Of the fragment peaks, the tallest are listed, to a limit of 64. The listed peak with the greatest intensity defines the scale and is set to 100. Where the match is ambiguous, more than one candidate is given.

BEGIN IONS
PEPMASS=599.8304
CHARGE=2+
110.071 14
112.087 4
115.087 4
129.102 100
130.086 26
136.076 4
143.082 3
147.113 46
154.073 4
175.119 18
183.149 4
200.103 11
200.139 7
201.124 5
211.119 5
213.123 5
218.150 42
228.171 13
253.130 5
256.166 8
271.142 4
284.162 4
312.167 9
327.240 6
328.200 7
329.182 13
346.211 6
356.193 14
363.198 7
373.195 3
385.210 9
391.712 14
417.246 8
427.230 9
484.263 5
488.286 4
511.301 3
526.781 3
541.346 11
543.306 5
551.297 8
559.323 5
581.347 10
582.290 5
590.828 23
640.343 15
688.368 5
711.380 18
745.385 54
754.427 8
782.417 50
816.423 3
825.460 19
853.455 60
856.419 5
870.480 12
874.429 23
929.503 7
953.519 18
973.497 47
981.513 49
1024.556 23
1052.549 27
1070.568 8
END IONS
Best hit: (ac)-ARLQEAAAQAK - 80%
Observed mass: 1197.646 Da
Fragment matches:
ion	m/z
imm R-NH3	112.087
int(AA-CO)	115.087
y1-H2O	129.102
y1-NH3	130.086
int(AA)	143.082
y1	147.113
int(AQ)	200.103
y2-H2O	200.139
y2-NH3	201.124
y2	218.150
b2-NH3	253.130
int(AAQ)	271.142
y3-H2O	328.200
y3-NH3	329.182
y3	346.211
b6^2	356.193
b7^2	391.712
y4	417.246
b8^2	427.230
y5	488.286
b4	511.301
b10^2	526.781
y10^2	543.306
y6	559.323
prec-H2O^2	590.828
b5	640.343
y7	688.368
b6	711.380
a7	754.427
b7	782.417
y8	816.423
a8	825.460
b8	853.455
y9	929.503
a9	953.519
b9	981.513
a10	1024.556
b10	1052.549

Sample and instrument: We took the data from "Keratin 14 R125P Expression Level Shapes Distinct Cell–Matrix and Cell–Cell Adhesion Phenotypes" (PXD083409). The sample was taken from Homo sapiens. Digestion enzyme: trypsin. MS instrument: Q Exactive HF.